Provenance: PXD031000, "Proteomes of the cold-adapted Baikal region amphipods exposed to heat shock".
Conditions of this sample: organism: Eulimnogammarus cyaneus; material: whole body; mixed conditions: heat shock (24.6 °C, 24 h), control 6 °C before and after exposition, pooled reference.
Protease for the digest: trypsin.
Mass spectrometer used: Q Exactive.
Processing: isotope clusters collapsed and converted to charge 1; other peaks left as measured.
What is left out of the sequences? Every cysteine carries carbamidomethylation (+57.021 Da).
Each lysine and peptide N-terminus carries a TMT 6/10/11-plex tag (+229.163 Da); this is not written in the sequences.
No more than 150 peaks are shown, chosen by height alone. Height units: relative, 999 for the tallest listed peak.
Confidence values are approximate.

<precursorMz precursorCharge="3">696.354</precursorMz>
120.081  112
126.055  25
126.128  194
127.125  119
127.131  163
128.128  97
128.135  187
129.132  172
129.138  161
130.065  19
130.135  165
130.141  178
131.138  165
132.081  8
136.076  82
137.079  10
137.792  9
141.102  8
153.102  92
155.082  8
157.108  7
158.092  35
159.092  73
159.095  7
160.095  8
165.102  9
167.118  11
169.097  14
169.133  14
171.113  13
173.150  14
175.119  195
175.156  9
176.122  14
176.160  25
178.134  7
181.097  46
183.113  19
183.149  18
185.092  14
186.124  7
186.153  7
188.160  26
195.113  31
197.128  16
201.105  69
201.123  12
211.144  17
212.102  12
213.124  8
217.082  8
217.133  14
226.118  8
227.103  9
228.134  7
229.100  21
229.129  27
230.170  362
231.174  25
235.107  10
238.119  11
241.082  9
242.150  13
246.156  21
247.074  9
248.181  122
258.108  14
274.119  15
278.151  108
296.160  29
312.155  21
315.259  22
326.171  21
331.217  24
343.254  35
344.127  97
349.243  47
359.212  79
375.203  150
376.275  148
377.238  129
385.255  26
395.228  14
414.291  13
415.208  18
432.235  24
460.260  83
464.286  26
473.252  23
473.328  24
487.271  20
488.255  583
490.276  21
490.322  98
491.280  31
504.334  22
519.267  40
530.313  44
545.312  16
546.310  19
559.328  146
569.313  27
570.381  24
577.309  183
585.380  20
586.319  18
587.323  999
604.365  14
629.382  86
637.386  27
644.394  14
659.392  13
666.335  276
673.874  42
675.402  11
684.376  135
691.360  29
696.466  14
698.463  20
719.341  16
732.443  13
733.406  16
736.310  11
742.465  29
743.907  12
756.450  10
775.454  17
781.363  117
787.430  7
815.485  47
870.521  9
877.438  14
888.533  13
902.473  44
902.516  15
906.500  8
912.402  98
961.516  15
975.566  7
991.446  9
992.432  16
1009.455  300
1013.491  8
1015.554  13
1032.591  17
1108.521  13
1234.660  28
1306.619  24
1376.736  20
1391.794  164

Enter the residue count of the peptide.
The peptide is 16 residues long.

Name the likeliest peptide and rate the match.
{"Q(deam)EVPPPTVPMDFSWAR": 0.99}

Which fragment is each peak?
120.081 imm F, 126.128 reporter ion, 127.125 reporter ion, 127.131 reporter ion, 128.128 reporter ion, 128.135 reporter ion, 129.132 reporter ion, 129.138 reporter ion, 130.135 reporter ion, 130.141 reporter ion, 131.138 reporter ion, 157.108 y1-H2O, 158.092 y1-NH3, 159.092 imm W, 159.095 y1-NH3 M+1, 160.095 imm W M+1, 167.118 internal PP-CO, 169.133 internal VP-CO, 175.119 y1, 176.122 y1 M+1, 183.113 internal TV-H2O, 195.113 internal PP, 197.128 internal VP, 201.105 internal PM-CO, 201.123 internal TV, 229.100 internal PM, 229.129 y2-NH3, 230.170 intact tag, 231.174 intact tag M+1, 235.107 internal FS, 246.156 y2, 247.074 internal MD, 274.119 internal SW, 278.151 internal PPT-H2O, 296.160 internal PPT, 326.171 internal EVP, 331.217 a1, 344.127 internal PMD, 359.212 b1, 395.228 internal PPTV, 415.208 y3-NH3, 432.235 y3, 460.260 a2, 488.255 b2, 519.267 y4, 559.328 a3, 569.313 b3-H2O, 587.323 b3, 666.335 y5, 684.376 b4, 781.363 y6, 912.402 y7, 961.516 b7-H2O, 991.446 y8-H2O, 992.432 y8-NH3, 1009.455 y8, 1108.521 y9, 1306.619 y11

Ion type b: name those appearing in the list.
b1, b2, b3 and b4.

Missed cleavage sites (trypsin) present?
Missed sites: 0.

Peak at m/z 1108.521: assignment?
The ion y9 accounts for m/z 1108.521: the last 9 residues (VPMDFSWAR), charge 1+.

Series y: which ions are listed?
y1, y2, y3, y4, y5, y6, y7, y8, y9 and y11.